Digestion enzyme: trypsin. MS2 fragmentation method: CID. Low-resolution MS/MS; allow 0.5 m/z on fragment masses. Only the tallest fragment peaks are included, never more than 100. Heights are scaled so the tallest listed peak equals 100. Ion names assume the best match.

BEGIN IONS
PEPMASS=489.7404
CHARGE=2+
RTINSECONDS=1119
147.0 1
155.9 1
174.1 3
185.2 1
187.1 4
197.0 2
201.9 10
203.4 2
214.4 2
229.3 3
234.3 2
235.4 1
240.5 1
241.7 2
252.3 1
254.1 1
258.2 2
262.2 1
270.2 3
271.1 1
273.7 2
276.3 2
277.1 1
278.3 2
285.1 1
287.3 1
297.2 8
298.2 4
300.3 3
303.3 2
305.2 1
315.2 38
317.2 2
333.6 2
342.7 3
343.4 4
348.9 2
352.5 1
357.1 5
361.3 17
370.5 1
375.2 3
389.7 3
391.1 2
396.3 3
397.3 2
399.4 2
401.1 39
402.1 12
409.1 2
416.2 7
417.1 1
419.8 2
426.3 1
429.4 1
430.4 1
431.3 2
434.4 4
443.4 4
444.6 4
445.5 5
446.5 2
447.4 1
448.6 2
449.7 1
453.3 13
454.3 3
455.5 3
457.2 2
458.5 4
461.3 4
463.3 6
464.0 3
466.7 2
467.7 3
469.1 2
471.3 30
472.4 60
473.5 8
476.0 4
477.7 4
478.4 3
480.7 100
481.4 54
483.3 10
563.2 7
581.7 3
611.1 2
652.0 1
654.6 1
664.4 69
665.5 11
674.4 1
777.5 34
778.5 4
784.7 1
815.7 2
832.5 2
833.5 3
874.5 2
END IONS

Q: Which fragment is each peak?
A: 434.4 is y4, 563.2 is y5 +E, 664.4 is y6 +T, 777.5 is y7 +I, 201.9 is b2 +NS, 315.2 is b3 +I, 832.5 is b8, 297.2 is b3-H2O, 174.1 is a2, 480.7 is precursor-H2O(2+), 665.5 is y6 M+1, 778.5 is y7 M+1

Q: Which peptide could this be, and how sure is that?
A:
  NSITEEASK - high

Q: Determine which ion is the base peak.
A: mz=480.7; ion=precursor-H2O(2+); description=the whole peptide after loss of water